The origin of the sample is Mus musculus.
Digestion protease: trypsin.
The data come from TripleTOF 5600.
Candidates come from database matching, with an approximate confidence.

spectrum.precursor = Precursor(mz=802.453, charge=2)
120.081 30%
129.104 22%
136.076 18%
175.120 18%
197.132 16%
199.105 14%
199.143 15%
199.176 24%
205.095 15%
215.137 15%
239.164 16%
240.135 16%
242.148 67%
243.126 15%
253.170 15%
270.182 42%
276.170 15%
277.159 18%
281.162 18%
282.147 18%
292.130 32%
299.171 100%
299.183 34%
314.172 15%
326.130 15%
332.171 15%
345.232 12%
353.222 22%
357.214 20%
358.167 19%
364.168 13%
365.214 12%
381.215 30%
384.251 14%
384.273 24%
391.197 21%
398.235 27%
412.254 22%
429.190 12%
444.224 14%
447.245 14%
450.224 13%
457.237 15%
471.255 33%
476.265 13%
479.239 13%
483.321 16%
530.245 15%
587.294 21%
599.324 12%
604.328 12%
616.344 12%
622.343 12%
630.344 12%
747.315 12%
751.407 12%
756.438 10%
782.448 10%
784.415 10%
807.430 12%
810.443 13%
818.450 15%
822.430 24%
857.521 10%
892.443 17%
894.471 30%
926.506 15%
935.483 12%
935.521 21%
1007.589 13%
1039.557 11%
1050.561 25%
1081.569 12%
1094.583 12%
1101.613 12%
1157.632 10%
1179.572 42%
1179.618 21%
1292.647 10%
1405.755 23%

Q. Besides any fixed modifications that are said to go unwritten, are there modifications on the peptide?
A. No reportable modification.

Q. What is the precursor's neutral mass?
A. (m/z − 1.00728) × 2 = 1602.891 Da.

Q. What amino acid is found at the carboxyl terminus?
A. It is arginine (R).

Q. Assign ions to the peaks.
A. 175.120 [y(1)], 476.265 [y(4)], 604.328 [y(5)], 751.407 [y(6)], 822.430 [y(7)], 935.521 [y(8)], 1179.572 [y(10)], 1292.647 [y(11)], 1405.755 [y(12)], 199.143 [b(2)], 587.294 [y(5)-NH3], 120.081 [imm(F)]

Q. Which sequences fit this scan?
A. VVLLEDLAFQMGLR
Match confidence: confident